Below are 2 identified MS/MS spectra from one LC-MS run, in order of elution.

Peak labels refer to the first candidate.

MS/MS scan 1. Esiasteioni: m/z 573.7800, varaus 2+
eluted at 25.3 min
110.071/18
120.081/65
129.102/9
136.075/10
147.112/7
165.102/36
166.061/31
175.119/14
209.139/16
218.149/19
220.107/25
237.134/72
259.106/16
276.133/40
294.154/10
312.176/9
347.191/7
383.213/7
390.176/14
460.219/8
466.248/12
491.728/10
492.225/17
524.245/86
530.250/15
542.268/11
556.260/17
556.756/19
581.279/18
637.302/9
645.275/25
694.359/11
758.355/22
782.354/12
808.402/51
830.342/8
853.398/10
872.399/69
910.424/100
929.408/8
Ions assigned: y1 at 147.112, y2 at 218.149, y3 at 347.191, y8 at 853.398, y9 at 910.424, y10²⁺ at 524.245, b2 at 237.134, b3 at 294.154, b7 at 637.302, b9 at 929.408, y1-H2O at 129.102, a2 at 209.139, imm(H) at 110.071, imm(Y) at 136.075
Candidate peptides:
1. VHGASNAYEAK [0.99]
Monoisotopic mass: 1145.5465 Da
Stretches of unproven order: A4-A7
Probably mixed in: FQNLDM[Oxidation]AHR (2+, m/z 574.27): y1 at 175.119, b2 at 276.133, y2 at 312.176, y3 at 383.213, b3 at 390.176, y4 at 530.250, y5 at 645.275, y6 at 758.355, y7 at 872.399

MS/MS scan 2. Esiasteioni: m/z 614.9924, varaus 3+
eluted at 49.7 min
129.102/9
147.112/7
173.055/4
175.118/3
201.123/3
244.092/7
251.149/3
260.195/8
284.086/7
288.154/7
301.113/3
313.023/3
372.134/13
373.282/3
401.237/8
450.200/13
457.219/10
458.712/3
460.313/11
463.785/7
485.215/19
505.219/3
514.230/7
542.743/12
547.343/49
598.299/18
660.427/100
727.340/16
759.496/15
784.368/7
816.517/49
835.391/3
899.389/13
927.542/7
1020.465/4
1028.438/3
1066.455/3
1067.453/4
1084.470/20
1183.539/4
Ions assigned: y1 at 147.112, y2 at 260.195, y3 at 373.282, y4 at 460.313, y5 at 547.343, y6 at 660.427, y7 at 759.496, y8 at 816.517, b3 at 372.134, b4 at 485.215, b5 at 598.299, b6 at 727.340, b7 at 784.368, b8 at 899.389, b8²⁺ at 450.200, b9²⁺ at 514.230, b10 at 1084.470, b10²⁺ at 542.743, b11 at 1183.539, y1-H2O at 129.102, y9-NH3 at 927.542, y9-H2O²⁺ at 463.785, b8-CH4SO at 835.391, b9-H2O²⁺ at 505.219, b10-H2O at 1066.455, b10-NH3 at 1067.453, a4 at 457.219, GD internal at 173.055, IS internal at 201.123, DQ internal at 244.092, HI internal at 251.149, ISS internal at 288.154, GDQ internal at 301.113, ISSL internal at 401.237
Candidate peptides:
1. SM[Oxidation]HILEGDQGVISSLLK [0.99]
Monoisotopic mass: 1841.9557 Da
Stretches of unproven order: S1-H3

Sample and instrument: Sample organism: Homo sapiens. The data were collected using HCD fragmentation.